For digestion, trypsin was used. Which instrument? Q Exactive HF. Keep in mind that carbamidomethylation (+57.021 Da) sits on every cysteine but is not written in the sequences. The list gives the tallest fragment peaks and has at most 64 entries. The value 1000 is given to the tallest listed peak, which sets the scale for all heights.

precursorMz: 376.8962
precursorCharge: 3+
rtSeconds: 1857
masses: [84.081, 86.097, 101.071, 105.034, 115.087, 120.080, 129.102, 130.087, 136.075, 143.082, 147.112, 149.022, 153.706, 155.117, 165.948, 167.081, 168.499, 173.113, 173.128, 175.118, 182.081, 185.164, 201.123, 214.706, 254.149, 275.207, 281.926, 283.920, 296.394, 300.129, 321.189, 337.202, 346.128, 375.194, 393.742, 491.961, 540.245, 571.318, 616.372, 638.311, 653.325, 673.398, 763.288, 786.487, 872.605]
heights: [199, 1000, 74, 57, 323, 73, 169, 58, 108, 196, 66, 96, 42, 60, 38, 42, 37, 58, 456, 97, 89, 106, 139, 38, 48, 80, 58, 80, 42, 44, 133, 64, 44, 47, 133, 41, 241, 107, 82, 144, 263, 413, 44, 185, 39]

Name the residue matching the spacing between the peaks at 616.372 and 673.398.
The gap comes to 57.026. The residue that fits is glycine (G), residue mass 57.021.

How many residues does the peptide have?
12 residues long.

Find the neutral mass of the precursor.
In daltons, 1127.667, from (m/z − 1.00728) × 3.

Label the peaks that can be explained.
- 147.112: y1
- 275.207: y2
- 616.372: y6
- 673.398: y7
- 337.202: y7++
- 786.487: y8
- 393.742: y8++
- 143.082: b2
- 129.102: y1-H2O
- 130.087: y1-NH3
- 115.087: a2
- 173.128: internal SI-CO
- 201.123: internal SI
- 300.129: internal GGAN
- 84.081: imm K-NH3
- 86.097: imm L/I

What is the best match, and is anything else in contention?
AASIIGGANVKK 0.99

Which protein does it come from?
ATP-dependent RNA helicase (BATR1942_01310, A0ABM5LTU3), residues 103 to 114.

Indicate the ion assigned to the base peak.
For m/z 86.097, the assignment is imm L/I: the immonium ion of leucine or isoleucine.

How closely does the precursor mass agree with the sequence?
The calculated m/z is 376.8960, so the error is +0.5 ppm.